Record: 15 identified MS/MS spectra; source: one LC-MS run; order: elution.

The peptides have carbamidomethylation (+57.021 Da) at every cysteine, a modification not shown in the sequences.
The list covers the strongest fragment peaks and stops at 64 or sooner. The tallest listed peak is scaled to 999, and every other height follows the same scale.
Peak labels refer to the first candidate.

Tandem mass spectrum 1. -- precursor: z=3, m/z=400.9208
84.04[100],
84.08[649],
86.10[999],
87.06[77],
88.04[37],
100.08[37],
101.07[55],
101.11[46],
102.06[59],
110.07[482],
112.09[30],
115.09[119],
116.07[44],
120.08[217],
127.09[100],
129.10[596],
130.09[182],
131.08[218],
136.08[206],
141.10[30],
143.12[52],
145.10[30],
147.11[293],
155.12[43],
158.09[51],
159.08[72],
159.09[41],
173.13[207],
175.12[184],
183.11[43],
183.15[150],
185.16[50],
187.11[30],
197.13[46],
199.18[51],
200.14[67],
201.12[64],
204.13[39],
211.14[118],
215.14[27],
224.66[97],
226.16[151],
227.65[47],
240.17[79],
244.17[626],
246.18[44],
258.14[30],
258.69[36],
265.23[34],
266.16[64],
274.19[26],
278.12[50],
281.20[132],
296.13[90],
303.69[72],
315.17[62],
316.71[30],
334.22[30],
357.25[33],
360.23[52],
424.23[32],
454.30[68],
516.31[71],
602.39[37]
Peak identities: imm(L/I) 86.10; imm(K-NH3) 84.08; y2 244.17; y1-H2O 129.10; imm(H) 110.07; y1 147.11; a2 131.08; y1-NH3 130.09; y2-H2O 226.16; int PL-CO 183.15; int PL 211.14; b3 296.13; b2 159.08; y4 454.30; int HK 266.16; b3-H2O 278.12; y4^2 227.65; imm(K) 101.11; y3 357.25; b4 424.23
Call: SAHKPLLPLPK
Confidence: very strong, 99%
Calculated monoisotopic mass: 1199.7390 Da | Intensity explained: 63% | Bonds covered: 7 of 10

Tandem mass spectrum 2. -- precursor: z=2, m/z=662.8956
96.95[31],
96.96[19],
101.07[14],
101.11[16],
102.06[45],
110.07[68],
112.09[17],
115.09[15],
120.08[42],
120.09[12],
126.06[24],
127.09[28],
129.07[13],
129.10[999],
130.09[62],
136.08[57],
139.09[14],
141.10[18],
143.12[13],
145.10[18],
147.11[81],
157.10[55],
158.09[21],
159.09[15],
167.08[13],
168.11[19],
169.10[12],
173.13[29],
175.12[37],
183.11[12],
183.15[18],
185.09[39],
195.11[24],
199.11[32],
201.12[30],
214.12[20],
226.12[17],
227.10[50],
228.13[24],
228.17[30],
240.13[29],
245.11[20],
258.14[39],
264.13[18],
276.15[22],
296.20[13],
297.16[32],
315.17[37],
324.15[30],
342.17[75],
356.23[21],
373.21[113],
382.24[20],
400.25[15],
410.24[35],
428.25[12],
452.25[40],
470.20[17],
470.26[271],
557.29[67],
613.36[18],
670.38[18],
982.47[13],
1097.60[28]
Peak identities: y1-H2O 129.10; y4 470.26; y3 373.21; y1 147.11; y5 557.29; y1-NH3 130.09; imm(E) 102.06; y4-H2O 452.25; y2-H2O 258.14; int GGLS 315.17; int PPE 324.15; b2 228.17; int GGL 228.13; y2 276.15; int KGGL 356.23; y6 670.38; y12^2 613.36; imm(K) 101.11
Call: VKGGLSIISPPEK
Confidence: very strong, 99%
Calculated monoisotopic mass: 1323.7762 Da | Intensity explained: 62% | Bonds covered: 8 of 12

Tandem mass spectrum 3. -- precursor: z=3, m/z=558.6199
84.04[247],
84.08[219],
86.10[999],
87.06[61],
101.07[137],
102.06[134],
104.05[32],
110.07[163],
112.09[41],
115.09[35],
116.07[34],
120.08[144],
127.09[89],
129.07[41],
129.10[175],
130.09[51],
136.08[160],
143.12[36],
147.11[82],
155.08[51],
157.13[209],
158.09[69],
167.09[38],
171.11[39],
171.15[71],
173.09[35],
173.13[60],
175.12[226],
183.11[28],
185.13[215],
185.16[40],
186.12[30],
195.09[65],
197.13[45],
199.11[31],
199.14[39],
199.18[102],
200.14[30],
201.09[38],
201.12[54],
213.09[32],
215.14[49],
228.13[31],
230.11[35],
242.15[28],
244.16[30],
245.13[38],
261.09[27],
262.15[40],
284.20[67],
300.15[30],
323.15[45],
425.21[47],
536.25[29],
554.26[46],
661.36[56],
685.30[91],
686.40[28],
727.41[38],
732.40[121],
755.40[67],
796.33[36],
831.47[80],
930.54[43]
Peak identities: imm(L/I) 86.10; imm(E-H2O) 84.04; y1 175.12; imm(H) 110.07; imm(Y) 136.08; imm(Q) 101.07; imm(E) 102.06; a2 199.18; y5 685.30; y1-NH3 158.09; b3 284.20; imm(N) 87.06; y3 425.21; y4 554.26; int GHQ 323.15; imm(R-NH3) 112.09; y2 262.15; y2-NH3 245.13; y6-NH3 796.33; imm(M) 104.05; y4-H2O 536.25
Call: LIGHQVNVQMEYSR
Confidence: strong, 90%
Calculated monoisotopic mass: 1672.8355 Da | Intensity explained: 51% | Bonds covered: 6 of 13

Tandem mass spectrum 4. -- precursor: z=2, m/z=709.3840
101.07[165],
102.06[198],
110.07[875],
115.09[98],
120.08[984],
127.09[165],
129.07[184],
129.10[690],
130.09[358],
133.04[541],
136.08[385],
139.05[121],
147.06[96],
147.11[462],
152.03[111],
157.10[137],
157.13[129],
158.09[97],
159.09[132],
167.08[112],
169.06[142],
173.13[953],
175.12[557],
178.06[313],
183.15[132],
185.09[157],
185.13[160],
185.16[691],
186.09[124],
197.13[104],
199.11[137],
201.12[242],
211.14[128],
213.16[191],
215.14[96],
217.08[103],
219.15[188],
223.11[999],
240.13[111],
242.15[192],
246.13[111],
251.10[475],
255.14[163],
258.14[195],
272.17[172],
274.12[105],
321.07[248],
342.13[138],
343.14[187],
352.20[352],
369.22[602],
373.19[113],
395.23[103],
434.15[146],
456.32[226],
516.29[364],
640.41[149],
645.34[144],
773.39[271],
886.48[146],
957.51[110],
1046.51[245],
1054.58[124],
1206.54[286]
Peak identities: a2 223.11; y1-H2O 129.10; b2 251.10; y1 147.11; imm(Y) 136.08; y1-NH3 130.09; y4 456.32; imm(E) 102.06; y6 640.41; y10 1054.58
Call: SYLPSETPSPLVK
Confidence: very strong, 99%
Calculated monoisotopic mass: 1416.7500 Da | Intensity explained: 24% | Bonds covered: 5 of 12

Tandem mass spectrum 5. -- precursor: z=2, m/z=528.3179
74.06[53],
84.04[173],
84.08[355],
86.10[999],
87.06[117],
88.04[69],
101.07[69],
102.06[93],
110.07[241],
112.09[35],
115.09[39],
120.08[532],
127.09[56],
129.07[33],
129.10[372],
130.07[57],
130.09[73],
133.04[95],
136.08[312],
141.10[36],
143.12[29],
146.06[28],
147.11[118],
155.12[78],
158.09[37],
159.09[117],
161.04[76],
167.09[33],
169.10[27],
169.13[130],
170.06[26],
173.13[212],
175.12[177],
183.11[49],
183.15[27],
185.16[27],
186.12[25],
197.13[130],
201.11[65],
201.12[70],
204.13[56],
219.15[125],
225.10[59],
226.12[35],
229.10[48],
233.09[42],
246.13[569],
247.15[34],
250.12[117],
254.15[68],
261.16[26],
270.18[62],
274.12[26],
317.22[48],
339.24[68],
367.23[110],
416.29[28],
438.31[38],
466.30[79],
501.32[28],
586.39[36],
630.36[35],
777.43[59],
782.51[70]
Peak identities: imm(L/I) 86.10; a2 246.13; y1-H2O 129.10; imm(K-NH3) 84.08; y1 147.11; int IPVG 367.23; a1 133.04; int PVGLV 466.30; y1-NH3 130.09; y8 782.51; int PVG 254.15; int VGL 270.18; y2 204.13; y3 317.22; y6 586.39; y4 416.29; b2 274.12; y2-H2O 186.12
Call: CIPVGLVIGK
Confidence: very strong, 99%
Calculated monoisotopic mass: 1054.6209 Da | Intensity explained: 45% | Bonds covered: 6 of 9

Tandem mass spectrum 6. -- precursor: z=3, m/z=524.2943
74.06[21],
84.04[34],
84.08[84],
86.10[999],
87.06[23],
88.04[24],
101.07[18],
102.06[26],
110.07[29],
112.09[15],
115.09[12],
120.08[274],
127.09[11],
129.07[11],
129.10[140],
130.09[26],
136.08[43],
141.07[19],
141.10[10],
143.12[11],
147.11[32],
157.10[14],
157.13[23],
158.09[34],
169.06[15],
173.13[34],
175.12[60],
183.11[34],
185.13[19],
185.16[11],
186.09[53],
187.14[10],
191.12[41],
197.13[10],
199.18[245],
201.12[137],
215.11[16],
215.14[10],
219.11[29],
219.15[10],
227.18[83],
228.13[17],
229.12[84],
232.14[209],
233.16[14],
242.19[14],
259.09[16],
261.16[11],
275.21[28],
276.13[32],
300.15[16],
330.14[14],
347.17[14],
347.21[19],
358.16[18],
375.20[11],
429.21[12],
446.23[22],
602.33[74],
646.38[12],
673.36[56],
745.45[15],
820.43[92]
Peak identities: imm(L/I) 86.10; y1-H2O 129.10; a2 201.12; b2 229.12; imm(K-NH3) 84.08; imm(E-H2O) 84.04; y1 147.11; y2 275.21; y1-NH3 130.09; imm(E) 102.06; imm(D) 88.04; imm(N) 87.06; y1^2 74.06; int VEE 358.16; int DIA 300.15; y6 745.45; y5 646.38
Call: IDIANADLVEEIKK
Confidence: strong, 90%
Calculated monoisotopic mass: 1569.8614 Da | Intensity explained: 48% | Bonds covered: 5 of 13
Further peaks fit a co-eluting peptide: LLFAGVVDGR (2+, m/z 523.80): y1 175.12; b2 227.18; y2 232.14; y3 347.17; y4 446.23; y6 602.33; y7 673.36; y8 820.43

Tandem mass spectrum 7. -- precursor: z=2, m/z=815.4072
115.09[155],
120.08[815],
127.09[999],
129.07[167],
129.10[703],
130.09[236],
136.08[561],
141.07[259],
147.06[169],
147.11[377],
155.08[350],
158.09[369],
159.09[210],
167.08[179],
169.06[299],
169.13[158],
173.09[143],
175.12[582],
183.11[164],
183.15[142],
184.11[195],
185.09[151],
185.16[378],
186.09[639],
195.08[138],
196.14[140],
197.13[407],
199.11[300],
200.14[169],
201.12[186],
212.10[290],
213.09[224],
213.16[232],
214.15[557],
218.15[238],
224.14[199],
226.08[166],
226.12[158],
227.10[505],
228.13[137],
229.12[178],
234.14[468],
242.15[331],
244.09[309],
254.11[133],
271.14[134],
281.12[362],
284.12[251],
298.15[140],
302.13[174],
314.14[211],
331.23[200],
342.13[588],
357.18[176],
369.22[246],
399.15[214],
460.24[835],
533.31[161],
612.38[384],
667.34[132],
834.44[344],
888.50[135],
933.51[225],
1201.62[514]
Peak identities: y1-H2O 129.10; b2 186.09; y1 147.11; a2 158.09; y8 834.44; b2-NH3 169.06; y2 218.15; y1-NH3 130.09; y9 933.51; y3 331.23; y2-NH3 201.12; y2-H2O 200.14; b3-NH3 226.08; y5 533.31
Call: NAGPEDLVATEAMLAK
Confidence: strong, 90%
Calculated monoisotopic mass: 1628.8080 Da | Intensity explained: 22% | Bonds covered: 7 of 15

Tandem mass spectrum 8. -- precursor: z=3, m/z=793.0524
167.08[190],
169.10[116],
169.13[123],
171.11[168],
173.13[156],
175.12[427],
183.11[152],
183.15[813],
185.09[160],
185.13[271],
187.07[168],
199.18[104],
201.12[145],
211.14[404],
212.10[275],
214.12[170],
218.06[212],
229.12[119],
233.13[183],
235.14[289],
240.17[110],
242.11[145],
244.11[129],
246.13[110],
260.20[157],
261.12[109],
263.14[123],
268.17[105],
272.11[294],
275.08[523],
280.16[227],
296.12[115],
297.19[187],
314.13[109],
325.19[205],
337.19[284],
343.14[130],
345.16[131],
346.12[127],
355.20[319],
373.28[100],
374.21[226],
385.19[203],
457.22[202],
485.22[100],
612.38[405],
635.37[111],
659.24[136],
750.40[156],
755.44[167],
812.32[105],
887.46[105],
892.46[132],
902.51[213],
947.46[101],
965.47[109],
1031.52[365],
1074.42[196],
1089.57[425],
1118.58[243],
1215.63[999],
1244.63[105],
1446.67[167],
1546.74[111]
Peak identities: y9 1031.52; b2 185.13; y13 1446.67; y2 260.20; y6 750.40; b3 345.16; y5 635.37; y11 1244.63; y7 887.46; y3 373.28
Call: AICGGPIYVSDNVGSHDFDLIK
Confidence: strong, 90%
Calculated monoisotopic mass: 2376.1420 Da | Intensity explained: 12% | Bonds covered: 10 of 21

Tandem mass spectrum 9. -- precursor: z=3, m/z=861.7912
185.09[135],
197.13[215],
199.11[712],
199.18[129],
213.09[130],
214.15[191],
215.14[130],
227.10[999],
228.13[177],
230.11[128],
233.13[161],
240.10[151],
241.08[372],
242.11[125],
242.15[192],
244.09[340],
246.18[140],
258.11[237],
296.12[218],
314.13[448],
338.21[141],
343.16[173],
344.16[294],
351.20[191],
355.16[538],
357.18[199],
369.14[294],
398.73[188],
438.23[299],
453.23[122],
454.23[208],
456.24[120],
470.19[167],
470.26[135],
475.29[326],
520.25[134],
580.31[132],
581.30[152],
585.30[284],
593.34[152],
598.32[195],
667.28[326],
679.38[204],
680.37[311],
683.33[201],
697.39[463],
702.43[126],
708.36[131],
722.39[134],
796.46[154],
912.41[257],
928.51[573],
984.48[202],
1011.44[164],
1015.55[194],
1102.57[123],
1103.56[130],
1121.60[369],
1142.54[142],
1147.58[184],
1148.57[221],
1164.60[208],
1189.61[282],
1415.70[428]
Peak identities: y9 928.51; int PEQ 355.16; b6 697.39; int PES 314.13; y14 1415.70; y5 475.29; b6-NH3 680.37; y12 1189.61; int PES-H2O 296.12; int PEQV 454.23; b6-H2O 679.38; int IDQ 357.18; b5 598.32; y10 1015.55; b2 242.15; a2 214.15; int DQV 343.16; b7 796.46; b5-NH3 581.30; b3-NH3 338.21; y2 246.18; b4 470.26; b5-H2O 580.31; y14^2 708.36; int SAA 230.11; y11 1102.57; b4-NH3 453.23; y9-NH3^2 456.24
Call: QLIDQVVSTALPESSSPEQVSAAVK
Confidence: very strong, 99%
Calculated monoisotopic mass: 2582.3439 Da | Intensity explained: 43% | Bonds covered: 12 of 24

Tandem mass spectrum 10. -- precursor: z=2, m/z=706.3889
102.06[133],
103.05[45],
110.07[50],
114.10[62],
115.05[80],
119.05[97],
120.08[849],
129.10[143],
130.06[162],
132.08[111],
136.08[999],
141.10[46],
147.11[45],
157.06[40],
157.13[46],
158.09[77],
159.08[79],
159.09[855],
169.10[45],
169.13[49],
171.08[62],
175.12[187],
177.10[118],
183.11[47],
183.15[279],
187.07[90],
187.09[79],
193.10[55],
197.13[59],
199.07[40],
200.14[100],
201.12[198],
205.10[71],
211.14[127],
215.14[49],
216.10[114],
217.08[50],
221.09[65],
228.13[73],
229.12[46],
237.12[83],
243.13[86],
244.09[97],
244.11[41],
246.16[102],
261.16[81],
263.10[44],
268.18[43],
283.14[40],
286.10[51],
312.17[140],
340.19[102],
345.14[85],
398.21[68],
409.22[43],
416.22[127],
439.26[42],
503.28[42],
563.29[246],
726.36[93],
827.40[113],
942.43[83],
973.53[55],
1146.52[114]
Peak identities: a2 201.12; y1-H2O 129.10; imm(E) 102.06; y2 261.16; y8 973.53; b2 229.12; y1 147.11; b4 439.26; y4 503.28
Call: DIPIEVLELENK
Confidence: strong, 90%
Calculated monoisotopic mass: 1410.7606 Da | Intensity explained: 10% | Bonds covered: 5 of 11

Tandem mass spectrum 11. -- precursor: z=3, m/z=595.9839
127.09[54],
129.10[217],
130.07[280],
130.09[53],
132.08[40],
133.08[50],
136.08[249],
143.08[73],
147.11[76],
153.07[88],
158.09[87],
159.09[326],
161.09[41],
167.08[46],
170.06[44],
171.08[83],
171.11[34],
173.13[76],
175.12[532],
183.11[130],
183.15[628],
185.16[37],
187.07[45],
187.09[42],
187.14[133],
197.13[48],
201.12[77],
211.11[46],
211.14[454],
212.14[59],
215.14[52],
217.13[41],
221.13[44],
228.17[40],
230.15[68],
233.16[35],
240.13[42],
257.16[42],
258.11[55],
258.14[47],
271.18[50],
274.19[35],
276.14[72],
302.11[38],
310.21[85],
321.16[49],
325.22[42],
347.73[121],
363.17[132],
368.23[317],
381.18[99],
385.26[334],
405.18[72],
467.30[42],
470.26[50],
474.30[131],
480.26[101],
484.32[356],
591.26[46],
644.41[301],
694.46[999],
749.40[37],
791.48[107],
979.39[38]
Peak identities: y6 694.46; int IP-CO 183.15; y1 175.12; int IP 211.14; y4 484.32; y3 385.26; imm(W) 159.09; y3-NH3 368.23; int SI-H2O 183.11; y6^2 347.73; y1-NH3 158.09; int PIV 310.21; int SI 201.12; int SI-CO 173.13; b2 276.14; b3 405.18; int KE-CO 230.15; b2-CH4SO 212.14; y2-NH3 271.18; int VP 197.13; int KE 258.14; b4 591.26; int KE-H2O 240.13; y4-NH3 467.30; b7 979.39; int WD 302.11
Call: M[+15.9949]KEWWDSIPIVPIR
Confidence: very strong, 99%
Calculated monoisotopic mass: 1784.9284 Da | Intensity explained: 62% | Bonds covered: 8 of 13

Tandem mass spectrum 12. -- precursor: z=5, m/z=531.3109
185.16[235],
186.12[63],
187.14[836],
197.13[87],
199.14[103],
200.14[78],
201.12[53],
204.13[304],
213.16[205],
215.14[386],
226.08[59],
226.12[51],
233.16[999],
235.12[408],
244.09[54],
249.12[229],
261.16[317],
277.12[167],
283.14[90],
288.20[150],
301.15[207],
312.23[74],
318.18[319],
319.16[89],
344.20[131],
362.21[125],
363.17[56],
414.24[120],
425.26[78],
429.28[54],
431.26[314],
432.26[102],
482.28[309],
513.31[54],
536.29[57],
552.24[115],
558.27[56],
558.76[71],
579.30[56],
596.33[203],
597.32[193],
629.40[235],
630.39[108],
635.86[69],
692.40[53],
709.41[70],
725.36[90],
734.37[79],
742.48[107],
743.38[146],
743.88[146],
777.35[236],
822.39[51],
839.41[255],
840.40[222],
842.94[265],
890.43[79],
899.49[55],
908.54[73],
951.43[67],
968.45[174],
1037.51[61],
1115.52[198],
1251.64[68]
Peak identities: y3 318.18; y4 431.26; y2 204.13; b15^2 842.94; y6 629.40; y3-NH3 301.15; int TIF-H2O 344.20; int TIF 362.21; y4-NH3 414.24; y7 742.48; b2 200.14; int LVV 312.23; b8 908.54; b11^2 635.86; y2-H2O 186.12; b16^2 899.49; y5-NH3 513.31; b12^2 692.40
Call: AKPHTIFLPQHIDADLILVVLNGK
Confidence: strong, 90%
Calculated monoisotopic mass: 2651.5163 Da | Intensity explained: 25% | Bonds covered: 11 of 23

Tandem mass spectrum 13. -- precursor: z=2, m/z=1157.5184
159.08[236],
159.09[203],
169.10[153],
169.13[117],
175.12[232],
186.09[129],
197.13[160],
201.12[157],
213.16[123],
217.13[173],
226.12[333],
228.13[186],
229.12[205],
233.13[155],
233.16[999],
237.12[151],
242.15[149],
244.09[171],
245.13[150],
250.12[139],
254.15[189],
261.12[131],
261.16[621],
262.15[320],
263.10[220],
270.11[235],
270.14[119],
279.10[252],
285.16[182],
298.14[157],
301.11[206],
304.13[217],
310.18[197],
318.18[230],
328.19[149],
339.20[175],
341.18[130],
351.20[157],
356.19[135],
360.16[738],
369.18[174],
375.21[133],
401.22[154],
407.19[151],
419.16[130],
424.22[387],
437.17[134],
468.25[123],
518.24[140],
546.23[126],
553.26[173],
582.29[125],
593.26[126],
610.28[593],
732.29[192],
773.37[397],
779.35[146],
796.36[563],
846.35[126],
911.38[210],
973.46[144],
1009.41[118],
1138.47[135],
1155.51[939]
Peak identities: a2 233.16; y9 1155.51; int PFD 360.16; b2 261.16; y5 610.28; y6 796.36; y3 424.22; int YD 279.10; int GT 159.08; b3 318.18; int DF 263.10; y7 911.38; int GEN 301.11; imm(W) 159.09; y2 310.18; int PF-CO 217.13; y4 553.26; int EN 244.09; int SL 201.12; y3-NH3 407.19; int PF 245.13; y9-NH3 1138.47; int GTYD 437.17; int PFDW 546.23; y5-NH3 593.26; b5 582.29
Call: FLGTYDFDSLPFDWGENYK
Confidence: very strong, 99%
Calculated monoisotopic mass: 2313.0266 Da | Intensity explained: 56% | Bonds covered: 10 of 18

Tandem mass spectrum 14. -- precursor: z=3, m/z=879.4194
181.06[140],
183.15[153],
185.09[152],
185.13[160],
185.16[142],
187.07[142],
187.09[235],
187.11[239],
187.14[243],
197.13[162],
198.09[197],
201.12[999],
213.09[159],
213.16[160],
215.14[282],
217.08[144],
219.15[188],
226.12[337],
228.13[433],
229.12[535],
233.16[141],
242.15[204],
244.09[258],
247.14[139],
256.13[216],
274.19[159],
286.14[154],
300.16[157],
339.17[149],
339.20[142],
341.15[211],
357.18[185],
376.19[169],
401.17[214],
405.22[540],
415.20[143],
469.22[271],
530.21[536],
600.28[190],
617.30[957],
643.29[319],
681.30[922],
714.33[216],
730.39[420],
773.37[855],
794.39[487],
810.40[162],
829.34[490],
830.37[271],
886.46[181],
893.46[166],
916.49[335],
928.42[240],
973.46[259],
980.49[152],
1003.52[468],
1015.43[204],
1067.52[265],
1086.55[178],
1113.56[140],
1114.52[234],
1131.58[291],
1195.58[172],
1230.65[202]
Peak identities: a2 201.12; y5-CH4SO 617.30; y5 681.30; y3-CH4SO 405.22; int PSSEE 530.21; b2 229.12; y6 794.39; y9-CH4SO 1003.52; y6-CH4SO 730.39; y8-CH4SO 916.49; int PSSEEI 643.29; y10-CH4SO 1131.58; y3 469.22; y9 1067.52; int PSSE 401.17; y5^2 341.15; y11-CH4SO 1230.65; y10 1195.58; y7 893.46; int IAD 300.16; int ADV 286.14; y8 980.49; b3 415.20
Call: DIWPSSEEIADVVQSSVLPDM[+15.9949]FR
Confidence: strong, 90%
Calculated monoisotopic mass: 2635.2476 Da | Intensity explained: 50% | Bonds covered: 9 of 22

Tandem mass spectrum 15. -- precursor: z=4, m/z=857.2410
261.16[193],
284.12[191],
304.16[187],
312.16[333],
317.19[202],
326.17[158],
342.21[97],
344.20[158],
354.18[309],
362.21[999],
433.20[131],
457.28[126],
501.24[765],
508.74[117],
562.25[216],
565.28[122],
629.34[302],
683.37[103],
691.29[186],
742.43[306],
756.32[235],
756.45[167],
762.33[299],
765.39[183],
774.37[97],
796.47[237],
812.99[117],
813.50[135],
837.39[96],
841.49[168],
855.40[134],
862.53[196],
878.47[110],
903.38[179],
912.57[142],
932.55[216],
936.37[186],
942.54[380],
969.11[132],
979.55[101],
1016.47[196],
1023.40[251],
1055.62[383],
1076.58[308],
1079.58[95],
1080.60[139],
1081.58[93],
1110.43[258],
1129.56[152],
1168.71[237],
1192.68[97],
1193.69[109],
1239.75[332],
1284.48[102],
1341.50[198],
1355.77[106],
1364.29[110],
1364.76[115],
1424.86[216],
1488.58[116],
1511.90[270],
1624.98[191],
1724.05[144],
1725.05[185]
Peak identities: b3 362.21; y4 501.24; y9 1055.62; y8 942.54; y11 1239.75; int PQQ 354.18; y6 742.43; y5 629.34; y14 1511.90; y10 1168.71; y13 1424.86; y16^2 862.53; int IF 261.16; y15 1624.98; y16 13C 1725.05; y7 841.49; y14^2 756.45; b3-H2O 344.20; y16 1724.05; y15^2 13C 813.50; b4-H2O 457.28; y15^2 812.99; b6-NH3 683.37
Call: TIFLPQQTDADFILVVLSGKAILTVLKPNDR
Confidence: strong, 90%
Calculated monoisotopic mass: 3424.9334 Da | Intensity explained: 49% | Bonds covered: 13 of 30

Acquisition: Proteins were cut into peptides with trypsin. Ion dissociation was performed by HCD.